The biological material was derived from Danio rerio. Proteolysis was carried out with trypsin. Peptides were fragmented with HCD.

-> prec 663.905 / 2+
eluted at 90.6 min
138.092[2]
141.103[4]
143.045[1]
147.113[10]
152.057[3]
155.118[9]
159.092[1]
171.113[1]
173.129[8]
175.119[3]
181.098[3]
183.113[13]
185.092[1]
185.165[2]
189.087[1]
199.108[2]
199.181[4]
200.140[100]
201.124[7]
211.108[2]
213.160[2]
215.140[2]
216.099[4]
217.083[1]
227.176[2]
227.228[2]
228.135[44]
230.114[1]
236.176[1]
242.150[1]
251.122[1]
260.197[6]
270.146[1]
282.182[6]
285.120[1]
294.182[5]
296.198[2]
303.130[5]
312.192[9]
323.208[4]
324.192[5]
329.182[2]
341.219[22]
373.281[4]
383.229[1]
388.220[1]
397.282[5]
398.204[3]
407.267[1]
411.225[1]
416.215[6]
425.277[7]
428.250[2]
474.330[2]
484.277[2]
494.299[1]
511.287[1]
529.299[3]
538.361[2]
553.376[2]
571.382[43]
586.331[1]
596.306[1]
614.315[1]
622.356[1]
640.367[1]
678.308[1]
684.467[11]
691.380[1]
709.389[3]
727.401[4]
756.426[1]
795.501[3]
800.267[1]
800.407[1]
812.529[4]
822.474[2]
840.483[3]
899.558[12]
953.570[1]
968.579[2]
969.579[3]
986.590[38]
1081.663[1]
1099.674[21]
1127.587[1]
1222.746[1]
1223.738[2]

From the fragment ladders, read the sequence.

The 2+ precursor at m/z 663.905 corresponds to a neutral mass of 1325.795 Da.

y fragments, read from the C-terminus, starting with one water and one proton (19.018):
y1 147.113: +128.095 = K
y2 260.197: +113.084 = L/I
y3 373.281: +113.084 = L/I
y4 474.330: +101.049 = T
y5 571.382: +97.052 = P
y6 684.467: +113.085 = L/I
y7 812.529: +128.062 = Q
y8 899.558: +87.029 = S
y9 986.590: +87.032 = S
y10 1099.674: +113.084 = L/I
From the last y ion to the intact peptide (MH+): 227.13 = a gap, perhaps A + R, or L/I + N, or Q + V

b ions read from the N-terminal end; the starting point is a proton (1.007):
b2 228.135: +227.128 = a gap, perhaps A + R, or L/I + N, or Q + V
b3 341.219: +113.084 = L/I
b4 428.250: +87.031 = S
b ion 756.426: +328.176 = an open gap

From these steps alone: <227.128>LSSQLPTLLK. Any L could be I.

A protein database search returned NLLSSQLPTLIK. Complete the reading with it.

227.128: NL, 227.127 by calculation
The whole peptide comes to 1325.792 Da, against 1325.795 measured.

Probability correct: 99%
Labelled peaks:
147.113,y1
260.197,y2
373.281,y3
474.330,y4
571.382,y5
684.467,y6
812.529,y7
899.558,y8
986.590,y9
1099.674,y10
228.135,b2
341.219,b3
428.250,b4
756.426,b7
553.376,y5-H2O
795.501,y7-NH3
968.579,y9-H2O
1081.663,y10-H2O
211.108,b2-NH3
323.208,b3-H2O
324.192,b3-NH3
411.225,b4-NH3
200.140,a2
171.113,internal PT-CO
173.129,internal LS-CO
181.098,internal PT-H2O
183.113,internal LS-H2O
199.108,internal PT
199.181,internal LL-CO
201.124,internal LS
215.140,internal TL
216.099,internal SQ
227.176,internal LL
242.150,internal QL
285.120,internal SSQ-H2O
294.182,internal LPT-H2O
303.130,internal SSQ
312.192,internal LPT
329.182,internal SQL
416.215,internal LSSQ
425.277,internal LPTL